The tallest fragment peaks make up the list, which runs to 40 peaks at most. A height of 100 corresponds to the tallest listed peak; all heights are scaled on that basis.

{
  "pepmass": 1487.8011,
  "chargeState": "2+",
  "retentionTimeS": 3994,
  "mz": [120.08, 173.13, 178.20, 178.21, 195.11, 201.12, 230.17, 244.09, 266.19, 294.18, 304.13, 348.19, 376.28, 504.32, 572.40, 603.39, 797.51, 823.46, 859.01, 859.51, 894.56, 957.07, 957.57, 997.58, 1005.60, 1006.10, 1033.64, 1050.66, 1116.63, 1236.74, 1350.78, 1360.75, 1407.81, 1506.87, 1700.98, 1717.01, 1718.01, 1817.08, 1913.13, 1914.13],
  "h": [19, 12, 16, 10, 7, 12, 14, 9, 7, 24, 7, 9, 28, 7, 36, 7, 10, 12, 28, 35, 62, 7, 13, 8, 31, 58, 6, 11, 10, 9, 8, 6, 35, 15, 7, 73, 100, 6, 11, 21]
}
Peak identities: 376.28 y1 +K[TMT6plex] | 572.40 y3 +PV | 797.51 y5 +PQ | 894.56 y6 +P | 1050.66 y7 +R | 1236.74 y8 +W | 1350.78 y9 +N | 1407.81 y10 +G | 1506.87 y11 +V | 1717.01 y13 +PL | 859.01 y13++ | 1913.13 y15 +PV | 957.07 y15++ | 1005.60 y16++ +P | 201.12 b2 +SL | 348.19 b3 +F | 1033.64 y7-NH3 | 173.13 a2 | 195.11 int PP | 244.09 int EN | 294.18 int PPV | 504.32 int PPVPL | 603.39 int PPVPLV | 120.08 imm F | 230.17 intact tag | 859.51 y13++ isotope | 957.57 y15++ isotope | 1006.10 y16++ isotope | 1718.01 y13 isotope | 1914.13 y15 isotope
Sequences that fit:
- SLFSSAENEPPVPLVGNWRPPQPVK[TMT6plex] - firm, 99%
Mods: a TMT 6/10/11-plex tag on K25; Explained intensity: 89%; Bond coverage: 14 of 24; Observed mass: 2973.588 Da; Residues the ladder does not order: S1-L2, S4-E9, P11-V12, P13-L14, P21-Q22, P23-V24

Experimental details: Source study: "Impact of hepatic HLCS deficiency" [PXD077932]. Source organism: Mus musculus. Sample details: run type: fraction series; material: liver; genotype: Hlcs floxed; time: 24 h fasted; tmt mix: eGFP-injected control and iCre-injected Hlcs liver knockout; fraction: 7. Protease for the digest: trypsin. Spectra were recorded on Orbitrap Fusion Lumos using HCD fragmentation.